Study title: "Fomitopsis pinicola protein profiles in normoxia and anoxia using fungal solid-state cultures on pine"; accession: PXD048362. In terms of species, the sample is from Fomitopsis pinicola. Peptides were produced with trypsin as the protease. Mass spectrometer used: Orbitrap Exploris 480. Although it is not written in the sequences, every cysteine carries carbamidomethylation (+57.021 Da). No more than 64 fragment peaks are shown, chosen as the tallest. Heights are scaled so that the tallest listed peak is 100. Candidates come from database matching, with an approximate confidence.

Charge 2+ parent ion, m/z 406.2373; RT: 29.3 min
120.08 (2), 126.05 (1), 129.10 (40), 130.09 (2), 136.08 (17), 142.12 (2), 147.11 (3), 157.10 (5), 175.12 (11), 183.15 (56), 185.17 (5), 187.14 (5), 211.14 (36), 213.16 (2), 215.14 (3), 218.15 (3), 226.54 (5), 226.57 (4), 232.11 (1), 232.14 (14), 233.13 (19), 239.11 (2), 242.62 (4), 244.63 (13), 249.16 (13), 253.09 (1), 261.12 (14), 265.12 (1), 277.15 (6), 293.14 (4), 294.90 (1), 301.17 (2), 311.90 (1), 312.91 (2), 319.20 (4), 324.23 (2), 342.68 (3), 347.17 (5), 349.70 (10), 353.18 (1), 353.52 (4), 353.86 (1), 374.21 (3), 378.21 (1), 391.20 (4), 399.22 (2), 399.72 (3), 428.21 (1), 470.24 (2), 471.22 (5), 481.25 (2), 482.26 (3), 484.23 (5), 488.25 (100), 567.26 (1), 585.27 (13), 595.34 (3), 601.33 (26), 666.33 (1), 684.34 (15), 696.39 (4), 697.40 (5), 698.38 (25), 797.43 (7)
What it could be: {"LPLPSER": "98%"}
Modifications: none; Molecular formula: C36H62N10O11; Theoretical neutral mass: 810.4600 Da; Error: +0.1 ppm; Explained intensity: 52%; Backbone bonds with an ion: 5 of 6; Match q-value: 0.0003; Protein: Gylcosyl hydrolase 115 C-terminal domain-containing protein (FOMPIDRAFT_1061103, S8E281); Location: 416-422
Assignments: 175.12: y1+, 391.20: y3+, 488.25: y4+, 244.63: y4++, 601.33: y5+, 301.17: y5++, 698.38: y6+, 349.70: y6++, 211.14: b2+, 324.23: b3+, 470.24: y4-H2O+, 471.22: y4-NH3+, 183.15: a2+
Looks chimeric with: GVPYIVTHDGR (3+, m/z 405.22): 157.10: b2+, 232.14: y2+, 347.17: y3+, 484.23: y4+, 585.27: y5+, 684.34: y6+, 797.43: y7+